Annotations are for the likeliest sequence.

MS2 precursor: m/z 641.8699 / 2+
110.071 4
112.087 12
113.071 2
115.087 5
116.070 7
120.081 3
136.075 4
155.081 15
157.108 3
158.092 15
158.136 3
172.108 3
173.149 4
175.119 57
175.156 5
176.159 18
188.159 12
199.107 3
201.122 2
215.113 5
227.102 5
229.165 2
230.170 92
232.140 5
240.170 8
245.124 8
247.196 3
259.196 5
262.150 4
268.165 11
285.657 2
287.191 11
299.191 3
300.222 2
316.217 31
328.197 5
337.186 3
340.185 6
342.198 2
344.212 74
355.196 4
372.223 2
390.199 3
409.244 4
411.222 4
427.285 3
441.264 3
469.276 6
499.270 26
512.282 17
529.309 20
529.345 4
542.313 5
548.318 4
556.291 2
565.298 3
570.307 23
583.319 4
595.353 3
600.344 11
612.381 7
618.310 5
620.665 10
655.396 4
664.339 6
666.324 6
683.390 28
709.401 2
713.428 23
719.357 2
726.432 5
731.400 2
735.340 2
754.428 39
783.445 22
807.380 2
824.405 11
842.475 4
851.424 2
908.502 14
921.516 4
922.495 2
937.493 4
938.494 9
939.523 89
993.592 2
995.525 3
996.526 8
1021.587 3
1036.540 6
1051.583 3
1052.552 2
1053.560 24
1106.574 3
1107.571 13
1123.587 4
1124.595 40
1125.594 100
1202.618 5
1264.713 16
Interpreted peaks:
- 175.119: y1 +R
- 262.150: y2 +S
- 529.309: y5 +PGI
- 600.344: y6 +A
- 713.428: y7 +L
- 842.475: y8 +E
- 939.523: y9 +P
- 344.212: b1 +(tmt)-N
- 441.264: b2 +P
- 570.307: b3 +E
- 683.390: b4 +L
- 754.428: b5 +A
- 908.502: b7 +PG
- 1021.587: b8 +I
- 157.108: y1-H2O
- 158.092: y1-NH3
- 245.124: y2-NH3
- 512.282: y5-NH3
- 583.319: y6-NH3
- 921.516: y9-H2O
- 922.495: y9-NH3
- 316.217: a1
- 542.313: a3
- 655.396: a4
- 726.432: a5
- 993.592: a8
- 155.081: PG internal
- 199.107: PE-CO internal
- 201.122: IS internal
- 227.102: PE internal
- 268.165: PGI internal
- 340.185: PEL internal
- 355.196: PGIS internal
- 411.222: PELA internal
- 565.298: PELAPG internal
- 112.087: imm(R-NH3)
- 230.170: cleaved tag
Best candidate: (tmt)-NPELAPGISR (99%)
Mods: a TMT 6/10/11-plex tag on the N-terminus | Theoretical neutral mass: 1281.7244 Da | Mass error: +0.7 ppm | Intensity explained: 57% | Backbone bonds with an ion: 8 of 9 | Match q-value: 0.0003 | Protein: Large ribosomal subunit protein eL6 (NEMVEDRAFT_v1g236919, A7S4S4) | Order not fixed by the main ion series: P6-G7

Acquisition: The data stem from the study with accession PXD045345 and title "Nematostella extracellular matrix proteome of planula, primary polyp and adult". The sample was prepared from Nematostella vectensis. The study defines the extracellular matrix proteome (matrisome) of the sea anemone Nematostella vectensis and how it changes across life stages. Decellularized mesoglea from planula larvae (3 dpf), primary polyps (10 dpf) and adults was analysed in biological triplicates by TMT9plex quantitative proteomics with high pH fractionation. Conditions of this sample: material: decellularized mesoglea (extracellular matrix). Proteins were digested with trypsin. These spectra were measured on Q Exactive.